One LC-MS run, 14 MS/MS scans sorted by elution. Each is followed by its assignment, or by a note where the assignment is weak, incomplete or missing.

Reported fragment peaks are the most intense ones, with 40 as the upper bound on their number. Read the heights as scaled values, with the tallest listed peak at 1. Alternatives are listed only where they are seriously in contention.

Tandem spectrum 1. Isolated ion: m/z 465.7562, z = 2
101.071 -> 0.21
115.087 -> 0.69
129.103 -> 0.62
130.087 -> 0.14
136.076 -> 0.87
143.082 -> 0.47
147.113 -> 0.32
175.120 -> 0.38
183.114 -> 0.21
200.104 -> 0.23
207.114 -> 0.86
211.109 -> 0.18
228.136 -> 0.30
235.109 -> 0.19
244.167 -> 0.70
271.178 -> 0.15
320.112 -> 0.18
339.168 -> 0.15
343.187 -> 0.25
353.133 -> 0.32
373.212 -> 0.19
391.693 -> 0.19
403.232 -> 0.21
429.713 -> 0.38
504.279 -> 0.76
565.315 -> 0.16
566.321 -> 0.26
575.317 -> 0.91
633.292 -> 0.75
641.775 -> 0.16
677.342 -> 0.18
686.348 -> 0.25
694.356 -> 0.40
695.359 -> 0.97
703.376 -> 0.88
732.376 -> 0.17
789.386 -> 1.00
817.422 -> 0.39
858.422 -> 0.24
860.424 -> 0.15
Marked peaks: 175.12 is y(1) +R, 403.23 is y(3) +LD, 504.28 is y(4) +T, 575.32 is y(5) +A, 703.38 is y(6) +Q, 817.42 is y(7) +N, 228.14 is b(2) +LN, 686.35 is y(6)-NH3, 343.19 is y(6)-H2O++, 211.11 is b(2)-NH3, 339.17 is b(3)-NH3, 101.07 is immonium Q
Assignment: LNQATLDR, 99%
Calculated monoisotopic mass: 929.4930 Da
Mass error: +5.2 ppm
Share of listed intensity explained: 30%
Order taken from the database: L6-D7
Likely interfering peptide: AAGVEMEPK (2+, m/z 466.23): 143.08 is b(2), 147.11 is y(1), 200.10 is b(3), 244.17 is y(2), 373.21 is y(3), 633.29 is y(5), 789.39 is y(7), 860.42 is y(8)

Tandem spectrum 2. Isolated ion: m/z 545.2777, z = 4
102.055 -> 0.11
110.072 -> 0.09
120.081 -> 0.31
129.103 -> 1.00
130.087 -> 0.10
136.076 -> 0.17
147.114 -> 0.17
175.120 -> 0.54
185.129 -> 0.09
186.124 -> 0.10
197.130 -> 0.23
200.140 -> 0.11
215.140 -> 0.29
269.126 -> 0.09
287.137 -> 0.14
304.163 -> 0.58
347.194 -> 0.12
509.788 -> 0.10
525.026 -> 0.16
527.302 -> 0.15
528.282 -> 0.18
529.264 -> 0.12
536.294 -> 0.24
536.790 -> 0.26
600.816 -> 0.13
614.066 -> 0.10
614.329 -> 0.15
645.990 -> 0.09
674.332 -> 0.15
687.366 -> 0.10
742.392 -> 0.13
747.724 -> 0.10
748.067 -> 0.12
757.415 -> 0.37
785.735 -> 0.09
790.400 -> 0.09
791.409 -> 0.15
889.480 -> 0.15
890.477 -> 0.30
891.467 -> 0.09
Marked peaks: 147.11 is y(1) +K, 347.19 is y(3) +AE, 757.42 is y(7), 536.29 is y(10)++ +EGK, 600.82 is y(11)++ +E, 674.33 is y(12)++ +M[Oxidation], 645.99 is y(17)+++, 129.10 is y(1)-H2O, 130.09 is y(1)-NH3, 614.33 is b(5)-H2O, 742.39 is b(6)-H2O, 102.06 is a(1), 215.14 is a(2), 120.08 is immonium F
Assignment: EIFKNQAM[Oxidation]EEGKPEAIAEK, 90%
Calculated monoisotopic mass: 2177.0674 Da
Mass error: +6.5 ppm
Share of listed intensity explained: 43%
Order taken from the database: E1-I2, F3-A7, E10-K12, P13-I16, A17-E18

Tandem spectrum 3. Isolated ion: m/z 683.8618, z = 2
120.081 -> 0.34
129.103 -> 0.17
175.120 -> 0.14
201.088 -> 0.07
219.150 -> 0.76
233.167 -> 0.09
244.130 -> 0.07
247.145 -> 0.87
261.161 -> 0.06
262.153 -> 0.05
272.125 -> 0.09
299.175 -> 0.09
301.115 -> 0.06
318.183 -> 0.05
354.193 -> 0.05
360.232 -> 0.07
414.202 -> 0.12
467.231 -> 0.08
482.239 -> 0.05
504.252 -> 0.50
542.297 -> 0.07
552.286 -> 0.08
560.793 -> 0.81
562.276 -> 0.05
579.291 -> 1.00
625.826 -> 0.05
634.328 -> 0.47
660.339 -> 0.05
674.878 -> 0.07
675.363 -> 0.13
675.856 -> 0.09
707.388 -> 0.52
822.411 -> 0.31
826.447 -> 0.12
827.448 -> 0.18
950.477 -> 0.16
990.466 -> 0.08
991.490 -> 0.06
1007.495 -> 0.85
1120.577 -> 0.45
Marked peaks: 175.12 is y(1) +R, 262.15 is y(2) +S, 482.24 is y(4) +GY, 579.29 is y(5) +P, 707.39 is y(6) +K, 354.19 is y(6)++, 822.41 is y(7) +D, 950.48 is y(8) +Q, 1007.50 is y(9) +G, 504.25 is y(9)++, 1120.58 is y(10) +L, 560.79 is y(10)++, 634.33 is y(11)++ +F, 247.15 is b(2) +VF, 360.23 is b(3) +L, 660.34 is b(6) +GQD, 467.23 is y(8)-NH3++, 990.47 is y(9)-NH3, 219.15 is a(2), 233.17 is internal-FL-CO, 244.13 is internal-DK, 261.16 is internal-FL, 299.18 is internal-LGQ, 301.12 is internal-GQD, 318.18 is internal-FLG, 414.20 is internal-LGQD, 120.08 is immonium F
Assignment: VFLGQDKPGYSR, 99%
Calculated monoisotopic mass: 1365.7041 Da
Mass error: +3.6 ppm
Share of listed intensity explained: 87%
Order taken from the database: G9-Y10

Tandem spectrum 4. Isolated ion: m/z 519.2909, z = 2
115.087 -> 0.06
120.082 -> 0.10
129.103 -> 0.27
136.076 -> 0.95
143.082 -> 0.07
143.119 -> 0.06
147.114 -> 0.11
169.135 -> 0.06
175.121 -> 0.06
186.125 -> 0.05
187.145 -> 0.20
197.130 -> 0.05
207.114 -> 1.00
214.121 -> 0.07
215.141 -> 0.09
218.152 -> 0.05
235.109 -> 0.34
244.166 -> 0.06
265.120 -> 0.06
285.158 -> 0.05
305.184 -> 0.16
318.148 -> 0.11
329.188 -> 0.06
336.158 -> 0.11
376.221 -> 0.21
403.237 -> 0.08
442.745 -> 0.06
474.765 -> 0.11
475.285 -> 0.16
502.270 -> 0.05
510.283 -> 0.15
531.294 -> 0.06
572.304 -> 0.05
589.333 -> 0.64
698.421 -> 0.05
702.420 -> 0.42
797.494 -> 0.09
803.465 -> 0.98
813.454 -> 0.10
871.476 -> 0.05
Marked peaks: 147.11 is y(1) +K, 218.15 is y(2) +A, 305.18 is y(3) +S, 376.22 is y(4) +A, 589.33 is y(6) +NV, 702.42 is y(7) +I, 803.47 is y(8) +T, 235.11 is b(2) +AY, 336.16 is b(3) +T, 129.10 is y(1)-H2O, 572.30 is y(6)-NH3, 474.77 is y(9)-H2O++, 318.15 is b(3)-H2O, 207.11 is a(2), 510.28 is precursor-H2O++, 186.13 is internal-NV-CO, 187.15 is internal-TI-CO, 197.13 is internal-TI-H2O, 214.12 is internal-NV, 215.14 is internal-TI, 265.12 is internal-YT, 285.16 is internal-NVA, 136.08 is immonium Y
Assignment: AYTINVASAK, 99%
Calculated monoisotopic mass: 1036.5553 Da
Mass error: +11.5 ppm
Share of listed intensity explained: 84%
Order taken from the database: A1-Y2, N5-V6

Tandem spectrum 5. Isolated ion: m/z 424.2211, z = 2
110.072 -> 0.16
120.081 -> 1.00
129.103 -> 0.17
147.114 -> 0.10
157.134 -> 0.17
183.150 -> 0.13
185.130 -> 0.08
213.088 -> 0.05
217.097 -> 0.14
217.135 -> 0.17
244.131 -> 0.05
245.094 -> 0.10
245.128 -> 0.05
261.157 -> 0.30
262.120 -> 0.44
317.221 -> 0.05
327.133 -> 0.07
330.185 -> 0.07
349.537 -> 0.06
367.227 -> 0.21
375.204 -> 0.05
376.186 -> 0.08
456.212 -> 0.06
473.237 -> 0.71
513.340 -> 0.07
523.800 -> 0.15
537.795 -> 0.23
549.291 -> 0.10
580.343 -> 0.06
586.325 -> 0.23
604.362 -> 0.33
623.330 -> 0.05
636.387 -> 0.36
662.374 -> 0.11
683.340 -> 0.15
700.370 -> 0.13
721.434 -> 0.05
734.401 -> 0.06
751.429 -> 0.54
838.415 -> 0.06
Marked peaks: 147.11 is y(1) +K, 261.16 is y(2) +N, 376.19 is y(3) +D, 473.24 is y(4) +P, 586.33 is y(5) +L, 700.37 is y(6) +N, 262.12 is b(2) +FN, 375.20 is b(3) +L, 129.10 is y(1)-H2O, 244.13 is y(2)-NH3, 456.21 is y(4)-NH3, 683.34 is y(6)-NH3, 245.09 is b(2)-NH3, 213.09 is internal-PD, 327.13 is internal-PDN, 120.08 is immonium F
Assignment: FNLPDNK, 99%
Calculated monoisotopic mass: 846.4236 Da
Mass error: +4.8 ppm
Share of listed intensity explained: 52%
Order taken from the database: none

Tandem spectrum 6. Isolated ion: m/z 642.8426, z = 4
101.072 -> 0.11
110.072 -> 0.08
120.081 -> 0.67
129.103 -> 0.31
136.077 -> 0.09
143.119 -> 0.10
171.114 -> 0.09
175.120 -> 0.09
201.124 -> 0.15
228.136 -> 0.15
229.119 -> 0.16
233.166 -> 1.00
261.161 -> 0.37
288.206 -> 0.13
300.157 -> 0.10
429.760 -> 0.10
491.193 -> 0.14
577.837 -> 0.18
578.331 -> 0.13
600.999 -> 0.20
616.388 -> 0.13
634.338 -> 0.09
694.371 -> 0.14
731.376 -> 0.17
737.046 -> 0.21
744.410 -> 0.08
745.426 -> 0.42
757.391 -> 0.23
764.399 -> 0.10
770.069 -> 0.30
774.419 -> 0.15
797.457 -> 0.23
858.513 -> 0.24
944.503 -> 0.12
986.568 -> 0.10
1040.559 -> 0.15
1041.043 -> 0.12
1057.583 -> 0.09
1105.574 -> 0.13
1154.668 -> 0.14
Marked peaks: 175.12 is y(1) +R, 616.39 is y(5), 745.43 is y(6) +E, 858.51 is y(7) +I, 429.76 is y(7)++, 986.57 is y(8) +Q, 1154.67 is y(10) +PA, 577.84 is y(10)++, 797.46 is y(14)++, 737.05 is y(19)+++, 770.07 is y(20)+++ +V, 261.16 is b(2) +FI, 233.17 is a(2), 201.12 is internal-VE-CO, 229.12 is internal-VE, 101.07 is immonium Q, 120.08 is immonium F
Assignment: FIVENNEEPKVDPAQIEELKAR, 90%
Calculated monoisotopic mass: 2567.3231 Da
Mass error: +7.1 ppm
Share of listed intensity explained: 60%
Order taken from the database: F1-I2, E4-E8, P9-D12, P13-A14, E18-A21

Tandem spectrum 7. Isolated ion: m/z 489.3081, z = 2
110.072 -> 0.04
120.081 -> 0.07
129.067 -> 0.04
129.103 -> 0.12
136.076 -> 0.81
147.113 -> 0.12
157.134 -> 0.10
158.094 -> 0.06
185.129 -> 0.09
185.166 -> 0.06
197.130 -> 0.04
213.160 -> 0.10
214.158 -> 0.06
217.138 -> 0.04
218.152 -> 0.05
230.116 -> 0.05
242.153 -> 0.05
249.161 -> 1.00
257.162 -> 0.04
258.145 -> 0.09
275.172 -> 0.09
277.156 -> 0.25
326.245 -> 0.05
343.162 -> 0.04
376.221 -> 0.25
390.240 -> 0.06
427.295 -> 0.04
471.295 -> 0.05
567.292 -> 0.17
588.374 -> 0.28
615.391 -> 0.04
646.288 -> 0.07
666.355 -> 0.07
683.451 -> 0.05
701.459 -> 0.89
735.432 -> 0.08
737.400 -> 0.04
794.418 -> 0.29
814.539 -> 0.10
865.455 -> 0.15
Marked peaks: 147.11 is y(1) +K, 275.17 is y(2) +Q, 376.22 is y(3) +T, 588.37 is y(5) +VL, 701.46 is y(6) +L, 814.54 is y(7) +I, 277.16 is b(2) +YI, 390.24 is b(3) +L, 129.10 is y(1)-H2O, 257.16 is y(2)-H2O, 258.15 is y(2)-NH3, 683.45 is y(6)-H2O, 471.30 is b(4)-H2O, 249.16 is a(2), 185.17 is internal-LV-CO, 213.16 is internal-LV, 230.12 is internal-TQ, 326.25 is internal-ILV, 427.30 is internal-LVLT, 136.08 is immonium Y
Assignment: YILVLTQK, 99%
Calculated monoisotopic mass: 976.5957 Da
Mass error: +6.1 ppm
Share of listed intensity explained: 74%
Order taken from the database: V4-L5

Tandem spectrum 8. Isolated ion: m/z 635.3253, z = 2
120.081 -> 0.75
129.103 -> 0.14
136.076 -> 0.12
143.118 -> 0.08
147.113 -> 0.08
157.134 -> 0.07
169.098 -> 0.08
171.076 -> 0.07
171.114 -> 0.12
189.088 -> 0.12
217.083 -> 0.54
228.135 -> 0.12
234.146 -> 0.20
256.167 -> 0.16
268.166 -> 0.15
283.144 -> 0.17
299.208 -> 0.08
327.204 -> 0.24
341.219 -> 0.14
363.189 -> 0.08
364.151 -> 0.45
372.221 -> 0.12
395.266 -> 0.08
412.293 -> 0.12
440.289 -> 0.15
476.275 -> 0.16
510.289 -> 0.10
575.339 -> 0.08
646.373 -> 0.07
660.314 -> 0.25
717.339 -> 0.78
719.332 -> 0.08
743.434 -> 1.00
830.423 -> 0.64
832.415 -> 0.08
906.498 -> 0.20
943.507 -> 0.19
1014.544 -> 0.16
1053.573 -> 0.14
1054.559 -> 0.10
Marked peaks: 147.11 is y(1) +K, 234.15 is y(2) +S, 363.19 is y(3) +E, 476.28 is y(4) +I, 575.34 is y(5) +V, 646.37 is y(6) +A, 743.43 is y(7) +P, 372.22 is y(7)++, 906.50 is y(8) +Y, 1053.57 is y(9) +F, 217.08 is b(2) +TD, 364.15 is b(3) +F, 129.10 is y(1)-H2O, 189.09 is a(2), 143.12 is internal-AV-CO, 169.10 is internal-PA, 171.11 is internal-AV, 268.17 is internal-PAV, 120.08 is immonium F, 136.08 is immonium Y
Assignment: TDFYPAVIESK, 99%
Calculated monoisotopic mass: 1268.6289 Da
Mass error: +5.6 ppm
Share of listed intensity explained: 55%
Order taken from the database: T1-D2
Likely interfering peptide: VGVAIIGPAGEMR (2+, m/z 635.35): 256.17 is b(3), 327.20 is b(4), 440.29 is b(5), 660.31 is y(6), 717.34 is y(7), 830.42 is y(8), 943.51 is y(9), 1014.54 is y(10)

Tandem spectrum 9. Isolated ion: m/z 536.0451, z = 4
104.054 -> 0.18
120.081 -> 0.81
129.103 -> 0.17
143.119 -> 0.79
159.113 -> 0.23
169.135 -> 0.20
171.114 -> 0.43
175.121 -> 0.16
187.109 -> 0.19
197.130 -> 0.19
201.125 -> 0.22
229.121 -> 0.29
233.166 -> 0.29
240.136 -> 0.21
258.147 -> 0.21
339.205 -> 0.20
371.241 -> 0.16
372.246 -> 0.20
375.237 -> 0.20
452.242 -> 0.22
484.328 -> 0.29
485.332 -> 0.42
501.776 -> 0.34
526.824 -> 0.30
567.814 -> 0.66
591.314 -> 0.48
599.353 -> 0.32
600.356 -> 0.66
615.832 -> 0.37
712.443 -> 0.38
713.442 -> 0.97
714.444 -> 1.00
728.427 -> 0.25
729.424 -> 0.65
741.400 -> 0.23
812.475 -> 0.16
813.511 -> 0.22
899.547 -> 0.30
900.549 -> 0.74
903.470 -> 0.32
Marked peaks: 903.47 is y(8), 452.24 is y(8)++, 501.78 is y(9)++ +V, 615.83 is y(11)++ +DI, 741.40 is b(7), 129.10 is y(1)-H2O, 104.05 is immonium M
Assignment: IPMLTQGAVDIVAATM[Oxidation]THKK, 60%
Likely interfering peptide: GLSVIDLPVR (2+, m/z 534.83): 171.11 is b(2), 175.12 is y(1), 258.15 is b(3), 371.24 is y(3), 484.33 is y(4), 599.35 is y(5), 712.44 is y(6)

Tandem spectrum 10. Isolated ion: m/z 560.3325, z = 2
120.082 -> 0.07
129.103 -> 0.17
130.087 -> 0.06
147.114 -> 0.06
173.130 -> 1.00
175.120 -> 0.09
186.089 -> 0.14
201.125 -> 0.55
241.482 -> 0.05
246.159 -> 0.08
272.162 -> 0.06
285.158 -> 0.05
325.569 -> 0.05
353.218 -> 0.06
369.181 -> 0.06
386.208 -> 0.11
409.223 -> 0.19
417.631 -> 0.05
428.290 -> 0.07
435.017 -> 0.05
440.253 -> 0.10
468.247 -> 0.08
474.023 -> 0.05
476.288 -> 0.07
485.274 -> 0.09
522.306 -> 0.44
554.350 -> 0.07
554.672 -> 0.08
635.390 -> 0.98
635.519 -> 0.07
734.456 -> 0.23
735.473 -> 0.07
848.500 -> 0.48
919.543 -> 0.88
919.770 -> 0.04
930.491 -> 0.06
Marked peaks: 175.12 is y(1) +R, 246.16 is y(2) +A, 409.22 is y(3) +Y, 522.31 is y(4) +L, 635.39 is y(5) +L, 734.46 is y(6) +V, 848.50 is y(7) +N, 919.54 is y(8) +A, 201.13 is b(2) +SL, 272.16 is b(3) +A, 386.21 is b(4) +N, 485.27 is b(5) +V, 369.18 is b(4)-NH3, 468.25 is b(5)-NH3, 173.13 is a(2), 186.09 is internal-AN, 285.16 is internal-ANV
Assignment: SLANVLLYAR, 99%
Calculated monoisotopic mass: 1118.6448 Da
Mass error: +5.0 ppm
Share of listed intensity explained: 81%
Order taken from the database: S1-L2

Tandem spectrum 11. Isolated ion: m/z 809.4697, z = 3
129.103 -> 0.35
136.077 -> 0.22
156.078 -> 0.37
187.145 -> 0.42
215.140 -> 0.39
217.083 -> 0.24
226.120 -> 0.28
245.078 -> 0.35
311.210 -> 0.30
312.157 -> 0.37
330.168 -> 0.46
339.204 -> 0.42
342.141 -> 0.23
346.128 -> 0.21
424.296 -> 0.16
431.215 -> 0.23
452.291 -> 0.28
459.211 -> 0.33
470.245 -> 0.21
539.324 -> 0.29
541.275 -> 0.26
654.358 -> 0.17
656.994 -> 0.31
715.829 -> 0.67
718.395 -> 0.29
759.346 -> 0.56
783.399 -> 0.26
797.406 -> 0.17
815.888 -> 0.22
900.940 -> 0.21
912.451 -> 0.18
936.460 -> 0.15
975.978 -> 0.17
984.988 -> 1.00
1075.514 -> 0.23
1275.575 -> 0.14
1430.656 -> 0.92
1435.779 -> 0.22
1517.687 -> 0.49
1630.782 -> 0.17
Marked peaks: 1435.78 is y(12), 718.40 is y(12)++, 129.10 is y(1)-H2O, 539.32 is y(9)-H2O++
Assignment: FSKVVVAFIPNEPPRWPTLTK, 60%
Likely interfering peptide: LTDEPAGLLSPEEYEELAKADH (3+, m/z 809.73): 156.08 is y(1), 215.14 is b(2), 330.17 is b(3), 342.14 is y(3), 459.21 is b(4), 541.28 is y(5), 654.36 is y(6), 783.40 is y(7), 797.41 is b(8)

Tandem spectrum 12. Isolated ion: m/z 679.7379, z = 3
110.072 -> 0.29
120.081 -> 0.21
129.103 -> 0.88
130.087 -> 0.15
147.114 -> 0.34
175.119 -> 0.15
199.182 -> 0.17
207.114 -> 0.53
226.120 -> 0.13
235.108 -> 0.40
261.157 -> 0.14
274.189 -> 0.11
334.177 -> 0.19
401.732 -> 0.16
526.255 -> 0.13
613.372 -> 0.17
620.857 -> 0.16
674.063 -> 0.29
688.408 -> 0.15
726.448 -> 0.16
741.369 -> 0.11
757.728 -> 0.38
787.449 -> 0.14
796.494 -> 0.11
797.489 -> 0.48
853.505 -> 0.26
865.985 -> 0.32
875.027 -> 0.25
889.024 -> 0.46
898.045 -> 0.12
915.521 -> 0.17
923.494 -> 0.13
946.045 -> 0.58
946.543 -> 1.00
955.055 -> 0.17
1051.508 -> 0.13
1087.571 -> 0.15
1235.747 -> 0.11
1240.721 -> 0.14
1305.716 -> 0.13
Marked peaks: 147.11 is y(1) +K, 261.16 is y(2) +N, 401.73 is y(7)++, 620.86 is y(11)++, 613.37 is b(5), 726.45 is b(6) +I, 797.49 is b(7) +A, 1235.75 is b(11), 853.51 is b(15)++, 889.02 is b(16)++ +A, 946.05 is b(17)++ +N, 129.10 is y(1)-H2O, 130.09 is y(1)-NH3, 674.06 is precursor-NH3+++, 946.54 is b(17)++ 13C
Assignment: LRLETIAPLLDRLSNANK, 90%
Calculated monoisotopic mass: 2036.1742 Da
Mass error: +8.7 ppm
Share of listed intensity explained: 52%
Order taken from the database: L1-T5, P8-D11, R12-N15

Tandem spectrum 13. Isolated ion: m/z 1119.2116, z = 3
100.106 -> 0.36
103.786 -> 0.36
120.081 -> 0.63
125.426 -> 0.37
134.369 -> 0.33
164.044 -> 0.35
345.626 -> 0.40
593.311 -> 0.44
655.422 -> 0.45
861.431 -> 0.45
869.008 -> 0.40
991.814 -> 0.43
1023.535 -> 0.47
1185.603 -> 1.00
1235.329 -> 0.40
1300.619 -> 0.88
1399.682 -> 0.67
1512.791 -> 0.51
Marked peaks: 1185.60 is y(10), 1300.62 is y(11) +D, 1399.68 is y(12) +V, 1512.79 is y(13) +I, 1023.54 is b(10), 120.08 is immonium F
Assignment: PSINVNGVEIEQDEDGFIVDPNLWNEDVAK, 60%

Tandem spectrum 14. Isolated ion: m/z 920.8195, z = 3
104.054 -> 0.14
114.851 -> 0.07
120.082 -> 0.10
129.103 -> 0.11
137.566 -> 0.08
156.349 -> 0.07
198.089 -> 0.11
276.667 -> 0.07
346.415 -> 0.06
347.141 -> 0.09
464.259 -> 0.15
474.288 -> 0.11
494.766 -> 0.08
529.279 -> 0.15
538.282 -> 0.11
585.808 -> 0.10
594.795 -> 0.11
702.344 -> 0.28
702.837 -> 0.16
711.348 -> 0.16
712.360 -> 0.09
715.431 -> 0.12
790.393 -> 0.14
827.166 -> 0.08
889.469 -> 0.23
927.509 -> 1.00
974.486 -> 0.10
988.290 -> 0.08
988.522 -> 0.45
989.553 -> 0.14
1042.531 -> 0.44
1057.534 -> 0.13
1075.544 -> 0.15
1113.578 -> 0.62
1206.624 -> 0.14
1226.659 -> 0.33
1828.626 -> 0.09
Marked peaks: 474.29 is y(3) +LWR, 715.43 is y(6) +AAV, 927.51 is y(8) +PD, 464.26 is y(8)++, 1042.53 is y(9) +D, 1113.58 is y(10) +A, 1226.66 is y(11) +L, 790.39 is b(7), 889.47 is b(8) +V, 988.52 is b(9) +V, 494.77 is b(9)++, 1075.54 is b(10) +S, 538.28 is b(10)++, 1206.62 is b(11) +M, 711.35 is b(13)++ +QS, 1057.53 is b(10)-H2O, 529.28 is b(10)-H2O++, 594.80 is b(11)-H2O++, 702.34 is b(13)-H2O++, 702.84 is b(13)-NH3++, 347.14 is internal-SMQ, 104.05 is immonium M, 120.08 is immonium F
Assignment: RFGDNLSVVSMQSLLADPDAAVLWR, 90%
Calculated monoisotopic mass: 2759.4065 Da
Mass error: +10.9 ppm
Share of listed intensity explained: 81%
Order taken from the database: R1-S7, Q12-S13, P18-D19, A20-V22, L23-R25

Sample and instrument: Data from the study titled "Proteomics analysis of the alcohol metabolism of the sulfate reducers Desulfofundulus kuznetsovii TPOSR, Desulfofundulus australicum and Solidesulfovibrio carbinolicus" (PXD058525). Experimental condition: material: cells; genotype: wild type; treatment: electron donor: methanol; dose: 20 mM; medium: sulfate basal medium with cobalt and vitamin B12; time: mid-exponential phase. Cleaved with trypsin. The instrument in this experiment was Orbitrap Exploris 480; ions were fragmented by HCD.